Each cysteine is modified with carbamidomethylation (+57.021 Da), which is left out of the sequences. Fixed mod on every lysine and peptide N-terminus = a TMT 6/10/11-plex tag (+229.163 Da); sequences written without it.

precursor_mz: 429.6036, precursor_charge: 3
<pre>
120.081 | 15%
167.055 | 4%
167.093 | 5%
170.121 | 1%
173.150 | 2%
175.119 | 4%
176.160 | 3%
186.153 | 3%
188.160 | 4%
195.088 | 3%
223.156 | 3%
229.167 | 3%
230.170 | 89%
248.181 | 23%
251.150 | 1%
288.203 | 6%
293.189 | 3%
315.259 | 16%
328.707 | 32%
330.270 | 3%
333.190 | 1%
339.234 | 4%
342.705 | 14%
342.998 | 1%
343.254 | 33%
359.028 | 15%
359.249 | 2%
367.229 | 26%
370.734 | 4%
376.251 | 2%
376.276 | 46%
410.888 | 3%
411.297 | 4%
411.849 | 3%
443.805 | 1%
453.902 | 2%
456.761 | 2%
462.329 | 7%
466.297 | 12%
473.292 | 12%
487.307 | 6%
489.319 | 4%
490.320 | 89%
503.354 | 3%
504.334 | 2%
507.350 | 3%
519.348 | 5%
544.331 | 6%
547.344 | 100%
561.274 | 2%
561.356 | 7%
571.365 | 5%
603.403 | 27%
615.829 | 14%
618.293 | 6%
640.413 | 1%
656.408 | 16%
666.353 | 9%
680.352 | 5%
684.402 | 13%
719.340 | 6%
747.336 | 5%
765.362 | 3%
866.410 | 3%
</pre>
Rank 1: LFGHLNK (confidence 98%)
PTMs: only the fixed ones
Mass error: -1.8 ppm
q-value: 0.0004
Measured neutral mass: 1285.789 Da
Annotated peaks:
<pre>
120.081 | 15% imm(F)
167.055 | 4% ?
167.093 | 5% GH-CO internal
170.121 | 1% ?
173.150 | 2% ?
175.119 | 4% ?
176.160 | 3% ?
186.153 | 3% ?
188.160 | 4% ?
195.088 | 3% GH internal
223.156 | 3% HL-CO internal
229.167 | 3% ?
230.170 | 89% whole tag
248.181 | 23% ?
251.150 | 1% HL internal
288.203 | 6% ?
293.189 | 3% ?
315.259 | 16% a1
328.707 | 32% ?
330.270 | 3% ?
333.190 | 1% ?
339.234 | 4% ?
342.705 | 14% b4^2+
342.998 | 1% ?
343.254 | 33% b1
359.028 | 15% ?
359.249 | 2% y1-NH3
367.229 | 26% ?
370.734 | 4% y4^2+
376.251 | 2% ?
376.276 | 46% y1
410.888 | 3% ?
411.297 | 4% ?
411.849 | 3% ?
443.805 | 1% ?
453.902 | 2% ?
456.761 | 2% ?
462.329 | 7% a2
466.297 | 12% ?
473.292 | 12% y2-NH3
487.307 | 6% ?
489.319 | 4% ?
490.320 | 89% b2
503.354 | 3% ?
504.334 | 2% ?
507.350 | 3% ?
519.348 | 5% a3
544.331 | 6% ?
547.344 | 100% b3
561.274 | 2% ?
561.356 | 7% ?
571.365 | 5% ?
603.403 | 27% y3
615.829 | 14% ?
618.293 | 6% ?
640.413 | 1% ?
656.408 | 16% a4
666.353 | 9% ?
680.352 | 5% ?
684.402 | 13% b4
719.340 | 6% ?
747.336 | 5% ?
765.362 | 3% ?
866.410 | 3% ?
</pre>

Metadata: Sample source (organism): Homo sapiens. Experimental condition: material: lung tissue; clinical group: never-smoker lung adenocarcinoma without EGFR or ALK alteration; extract: tryptic peptides, high-pH reversed-phase fraction, global proteome; fraction: 6. The protease used was trypsin. Instrument and fragmentation method: Q Exactive, HCD.